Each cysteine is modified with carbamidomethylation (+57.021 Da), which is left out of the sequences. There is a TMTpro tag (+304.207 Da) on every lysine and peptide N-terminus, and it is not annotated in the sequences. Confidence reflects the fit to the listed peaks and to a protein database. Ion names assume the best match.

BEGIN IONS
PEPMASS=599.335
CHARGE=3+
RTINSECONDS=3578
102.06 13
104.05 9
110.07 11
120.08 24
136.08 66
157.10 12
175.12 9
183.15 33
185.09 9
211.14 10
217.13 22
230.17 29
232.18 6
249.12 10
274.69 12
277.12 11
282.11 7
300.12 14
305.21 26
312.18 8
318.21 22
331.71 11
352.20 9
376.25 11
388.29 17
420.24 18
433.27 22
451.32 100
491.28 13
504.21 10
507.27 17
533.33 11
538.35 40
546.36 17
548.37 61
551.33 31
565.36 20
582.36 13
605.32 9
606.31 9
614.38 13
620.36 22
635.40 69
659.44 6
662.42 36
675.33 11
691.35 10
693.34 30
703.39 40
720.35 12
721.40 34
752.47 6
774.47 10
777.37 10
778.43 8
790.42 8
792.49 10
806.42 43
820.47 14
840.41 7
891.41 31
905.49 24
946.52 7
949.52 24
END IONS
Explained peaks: immonium F = 120.08 | y(2)²⁺ = 274.69 | intact tag = 305.21 | b(1) = 376.25 | y(1) = 451.32 | b(2) = 491.28 | y(2) = 548.37 | b(4) = 605.32 | b(5) = 720.35 | b(6) = 777.37 | y(4) = 792.49 | b(7) = 891.41
First choice: ADGGDGNLPFPK
Estimated probability: 0.99
PTMs: only the fixed ones | Chemical formula: C68[13C]14H128N16[15N]4O24 | Share of listed intensity explained: 25% | Cleavages seen: 9 of 11 | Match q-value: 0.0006 | Order not fixed by the main ion series: P9-F10
Probably co-isolated: DSLTVEPLPSK, charge 3, m/z 598.69; its peaks: b(2) = 507.27 | y(2) = 538.35 | b(3) = 620.36 | y(3) = 635.40 | b(4) = 721.40 | b(5) = 820.47 | b(6) = 949.52

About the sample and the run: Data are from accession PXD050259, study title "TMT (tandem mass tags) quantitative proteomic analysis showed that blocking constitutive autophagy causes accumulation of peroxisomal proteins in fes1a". Sample source (organism): Arabidopsis thaliana. Recorded for this sample: material: seedlings; medium: MS solid medium. Digestion: trypsin. Fragmentation: HCD; instrument: Q Exactive HF.